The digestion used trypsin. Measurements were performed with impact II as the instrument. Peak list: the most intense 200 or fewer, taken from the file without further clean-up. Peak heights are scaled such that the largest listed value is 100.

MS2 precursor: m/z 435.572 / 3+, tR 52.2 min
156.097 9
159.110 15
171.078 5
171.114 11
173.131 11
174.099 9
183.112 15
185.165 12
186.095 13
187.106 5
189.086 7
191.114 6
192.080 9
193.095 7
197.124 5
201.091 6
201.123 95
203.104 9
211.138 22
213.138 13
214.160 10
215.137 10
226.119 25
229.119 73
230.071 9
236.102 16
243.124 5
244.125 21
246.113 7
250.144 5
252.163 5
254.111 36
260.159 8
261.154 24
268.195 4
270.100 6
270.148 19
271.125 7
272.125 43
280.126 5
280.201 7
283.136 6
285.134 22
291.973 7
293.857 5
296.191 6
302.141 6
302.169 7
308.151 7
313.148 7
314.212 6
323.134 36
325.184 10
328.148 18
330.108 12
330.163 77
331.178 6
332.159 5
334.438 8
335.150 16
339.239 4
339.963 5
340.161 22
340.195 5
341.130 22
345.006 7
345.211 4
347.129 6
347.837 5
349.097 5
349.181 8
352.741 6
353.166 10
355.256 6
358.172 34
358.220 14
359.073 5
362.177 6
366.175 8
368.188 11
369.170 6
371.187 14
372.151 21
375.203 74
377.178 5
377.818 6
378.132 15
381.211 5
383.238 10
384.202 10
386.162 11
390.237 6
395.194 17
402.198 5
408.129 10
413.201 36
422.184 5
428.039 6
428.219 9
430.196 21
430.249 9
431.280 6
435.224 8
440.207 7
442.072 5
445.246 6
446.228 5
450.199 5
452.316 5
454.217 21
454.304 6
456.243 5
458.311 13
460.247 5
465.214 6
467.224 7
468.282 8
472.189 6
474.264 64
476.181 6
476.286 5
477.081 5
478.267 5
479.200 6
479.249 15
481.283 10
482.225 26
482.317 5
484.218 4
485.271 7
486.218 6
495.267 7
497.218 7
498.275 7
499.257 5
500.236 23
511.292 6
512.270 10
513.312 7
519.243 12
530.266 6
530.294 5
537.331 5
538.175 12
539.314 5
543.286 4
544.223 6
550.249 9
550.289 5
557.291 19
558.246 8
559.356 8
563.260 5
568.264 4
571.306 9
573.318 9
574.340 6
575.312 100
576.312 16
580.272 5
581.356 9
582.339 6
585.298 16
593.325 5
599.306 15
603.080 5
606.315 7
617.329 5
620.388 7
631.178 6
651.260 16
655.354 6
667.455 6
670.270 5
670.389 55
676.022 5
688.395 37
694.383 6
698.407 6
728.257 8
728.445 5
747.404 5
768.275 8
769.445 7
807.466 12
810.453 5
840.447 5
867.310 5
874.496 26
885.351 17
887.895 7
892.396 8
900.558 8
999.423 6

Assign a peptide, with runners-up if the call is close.
DITTSVLTVNNK - 99%

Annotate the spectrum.
187.11 int(SV), 189.09 int(TS), 201.12 a2, 203.10 int(TT), 215.14 int(IT), 229.12 b2, 244.13 y2-17, 261.15 y2, 302.17 a3, 330.16 b3, 358.17 y3-17, 413.20 b4-18, 474.26 y4, 500.24 b5-18, 575.31 y5, 576.31 y5 iso1, 599.31 b6-18, 670.39 y6-18, 688.40 y6, 769.45 y7-18, 874.50 y8

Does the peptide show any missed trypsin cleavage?
No missed cleavages.

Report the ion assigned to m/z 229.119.
The peak at m/z 229.119 belongs to b2, i.e. the first 2 residues (DI), charge 1+.

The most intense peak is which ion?
Ion y5 is the peak at m/z 575.312: the last 5 residues (TVNNK), charge 1+.

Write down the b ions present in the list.
b2 and b3.